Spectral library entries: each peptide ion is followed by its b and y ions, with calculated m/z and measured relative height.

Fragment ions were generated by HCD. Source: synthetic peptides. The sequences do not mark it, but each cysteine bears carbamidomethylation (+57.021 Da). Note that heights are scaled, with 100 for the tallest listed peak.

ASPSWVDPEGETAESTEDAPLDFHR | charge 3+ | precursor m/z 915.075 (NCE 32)
pk 159.0764 7 = b(2)
pk 175.1190 23 = y(1)
pk 256.1292 2 = b(3)
pk 312.1779 14 = y(2)
pk 343.1612 7 = b(4)
pk 344.1823 2 = y(5)^2
pk 392.7086 24 = y(6)^2
pk 428.2272 8 = y(7)^2
pk 459.2463 45 = y(3)
pk 485.7407 2 = y(8)^2
pk 529.2405 7 = b(5)
pk 574.2732 20 = y(4)
pk 600.7858 2 = y(10)^2
pk 628.3090 9 = b(6)
pk 644.3018 5 = y(11)^2
pk 687.3573 11 = y(5)
pk 708.8231 1 = y(12)^2
pk 743.3359 3 = b(7)
pk 744.3417 3 = y(13)^2
pk 784.4100 100 = y(6)
pk 794.8655 4 = y(14)^2
pk 855.4471 58 = y(7)
pk 887.8976 6 = y(16)^2
pk 970.4741 36 = y(8)
pk 1000.9453 42 = y(18)^2
pk 1058.4587 9 = y(19)^2
pk 1099.5167 25 = y(9)
pk 1107.9929 5 = y(20)^2
pk 1155.4952 1 = b(11)
pk 1200.5643 18 = y(10)
pk 1201.0326 2 = y(21)^2
pk 1244.5486 2 = y(22)^2
pk 1287.5964 28 = y(11)
pk 1416.6390 14 = y(12)
pk 1487.6761 7 = y(13)
pk 1543.6547 1 = b(15)
pk 1588.7238 7 = y(14)
pk 1774.7878 2 = y(16)

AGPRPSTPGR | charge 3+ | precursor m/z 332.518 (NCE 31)
pk 129.0659 22 = b(2)
pk 165.1002 29 = y(3)^2
pk 175.1190 31 = y(1)
pk 191.6135 3 = b(4)^2
pk 232.1404 24 = y(2)
pk 240.1399 5 = b(5)^2
pk 329.1932 93 = y(3)
pk 382.2197 8 = b(4)
pk 385.7170 6 = y(7)^2
pk 430.2408 4 = y(4)
pk 434.2434 84 = y(8)^2
pk 462.7541 100 = y(9)^2
pk 517.2729 5 = y(5)
pk 566.3045 13 = b(6)
pk 614.3256 41 = y(6)

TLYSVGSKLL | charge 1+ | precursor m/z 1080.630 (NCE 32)
pk 215.1390 100 = b(2)
pk 373.2809 51 = y(3)
pk 378.2024 82 = b(3)
pk 465.2344 52 = b(4)
pk 517.3344 73 = y(5)
pk 616.4028 45 = y(6)
pk 703.4349 54 = y(7)
pk 866.4982 29 = y(8)
pk 949.5353 96 = b(9)

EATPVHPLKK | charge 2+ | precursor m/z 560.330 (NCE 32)
pk 147.1128 63 = y(1)
pk 201.0870 37 = b(2)
pk 275.2078 13 = y(2)
pk 302.1347 16 = b(3)
pk 409.7660 48 = y(7)^2
pk 460.2898 40 = y(8)^2
pk 485.3446 53 = y(4)
pk 622.4035 22 = y(5)
pk 635.3148 10 = b(6)
pk 818.5247 100 = y(7)
pk 919.5724 20 = y(8)
pk 973.5466 11 = b(9)

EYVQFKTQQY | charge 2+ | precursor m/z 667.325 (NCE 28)
pk 182.0812 22 = y(1)
pk 293.1132 100 = b(2)
pk 310.1397 15 = y(2)
pk 392.1816 14 = b(3)
pk 438.1983 3 = y(3)
pk 471.7376 4 = y(7)^2
pk 512.7585 5 = b(8)^2
pk 520.2402 6 = b(4)
pk 521.2719 6 = y(8)^2
pk 539.2460 6 = y(4)
pk 576.7878 2 = b(9)^2
pk 667.3409 69 = y(5)
pk 795.4036 2 = b(6)
pk 814.4094 69 = y(6)
pk 896.4512 4 = b(7)
pk 942.4680 48 = y(7)
pk 1024.5098 17 = b(8)
pk 1041.5364 31 = y(8)
pk 1152.5684 4 = b(9)

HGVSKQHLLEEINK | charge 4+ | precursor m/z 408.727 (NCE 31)
pk 147.1128 19 = y(1)
pk 187.6235 1 = y(3)^2
pk 195.0876 30 = b(2)
pk 258.8050 5 = b(7)^3
pk 261.1557 50 = y(2)
pk 294.1561 18 = b(3)
pk 296.4997 3 = b(8)^3
pk 334.1944 2 = b(9)^3
pk 377.2086 7 = b(10)^3
pk 381.1881 5 = b(4)
pk 387.7039 100 = b(7)^2
pk 420.2228 5 = b(11)^3
pk 444.2459 77 = b(8)^2
pk 498.2797 2 = y(8)^2
pk 500.7880 24 = b(9)^2
pk 503.2824 22 = y(4)
pk 509.2831 7 = b(5)
pk 562.3090 1 = y(9)^2
pk 565.3093 22 = b(10)^2
pk 629.8306 20 = b(11)^2
pk 632.3250 27 = y(5)
pk 637.3416 13 = b(6)
pk 745.4091 9 = y(6)
pk 774.4006 2 = b(7)
pk 858.4931 2 = y(7)
pk 887.4846 2 = b(8)

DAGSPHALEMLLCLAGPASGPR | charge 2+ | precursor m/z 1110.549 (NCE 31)
pk 175.1190 11 = y(1)
pk 187.0713 11 = b(2)
pk 244.0928 13 = b(3)
pk 272.1717 11 = y(2)
pk 329.1932 15 = y(3)
pk 331.1248 15 = b(4)
pk 416.2252 13 = y(4)
pk 428.1776 4 = b(5)
pk 487.2623 7 = y(5)
pk 565.2365 60 = b(6)
pk 584.3151 33 = y(6)
pk 636.2736 100 = b(7)
pk 641.3365 94 = y(7)
pk 712.3737 65 = y(8)
pk 749.3577 57 = b(8)
pk 825.4577 36 = y(9)
pk 878.4003 50 = b(9)
pk 896.9635 11 = y(17)^2
pk 945.4899 58 = y(18)^2
pk 985.4884 93 = y(10)
pk 1009.4407 39 = b(10)
pk 1017.5166 7 = y(20)^2
pk 1053.0352 15 = y(21)^2
pk 1098.5724 83 = y(11)
pk 1122.5248 29 = b(11)
pk 1211.6565 58 = y(12)
pk 1235.6089 17 = b(12)
pk 1342.6970 73 = y(13)
pk 1395.6395 11 = b(13)
pk 1471.7396 82 = y(14)
pk 1508.7236 6 = b(14)
pk 1579.7607 11 = b(15)
pk 1584.8236 77 = y(15)
pk 1636.7822 5 = b(16)
pk 1655.8607 62 = y(16)
pk 1792.9197 12 = y(17)
pk 1889.9724 7 = y(18)

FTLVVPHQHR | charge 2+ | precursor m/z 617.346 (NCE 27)
pk 175.1190 3 = y(1)
pk 249.1234 7 = b(2)
pk 312.1779 2 = y(2)
pk 337.6777 10 = y(5)^2
pk 362.2074 13 = b(3)
pk 387.2119 8 = y(6)^2
pk 436.7461 6 = y(7)^2
pk 440.2365 3 = y(3)
pk 461.2758 26 = b(4)
pk 493.2881 13 = y(8)^2
pk 543.8120 6 = y(9)^2
pk 560.3442 6 = b(5)
pk 577.2953 4 = y(4)
pk 674.3481 100 = y(5)
pk 773.4165 30 = y(6)
pk 872.4849 15 = y(7)
pk 922.5145 1 = b(8)
pk 985.5690 8 = y(8)
pk 1059.5735 1 = b(9)

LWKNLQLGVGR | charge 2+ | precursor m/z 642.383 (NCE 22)
pk 232.1404 16 = y(2)
pk 300.1707 31 = b(2)
pk 388.2303 17 = y(4)
pk 428.2656 8 = b(3)
pk 492.8011 100 = y(9)^2
pk 501.3144 8 = y(5)
pk 542.3085 6 = b(4)
pk 585.8408 25 = y(10)^2
pk 629.3729 25 = y(6)
pk 655.3926 17 = b(5)
pk 742.4570 20 = y(7)
pk 783.4512 7 = b(6)
pk 856.4999 69 = y(8)
pk 896.5353 15 = b(7)
pk 984.5949 39 = y(9)
pk 1052.6251 15 = b(9)